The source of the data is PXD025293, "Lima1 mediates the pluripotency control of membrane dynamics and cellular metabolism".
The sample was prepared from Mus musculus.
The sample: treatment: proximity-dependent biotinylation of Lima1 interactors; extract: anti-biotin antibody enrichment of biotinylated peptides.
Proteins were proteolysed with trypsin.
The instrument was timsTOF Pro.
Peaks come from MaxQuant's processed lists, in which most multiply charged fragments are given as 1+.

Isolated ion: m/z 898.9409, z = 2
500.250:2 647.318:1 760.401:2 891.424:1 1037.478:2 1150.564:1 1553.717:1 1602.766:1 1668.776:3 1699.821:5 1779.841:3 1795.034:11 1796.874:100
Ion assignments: 500.250 is b5, 647.318 is b6, 760.401 is b7, 1037.478 is y8, 1150.564 is y9, 1553.717 is b13, 1602.766 is y13, 1699.821 is y14, 1796.874 is prec
Interpretation: PPSAFFLFC(+57.02)SENRPK
Reliability: 90%
Next best: none
Modified residues: carbamidomethylation on C9
Error: -2.4 ppm
Matched intensity: 86%
Order not fixed by the main ion series: S3-F5, F8-R13, P14-K15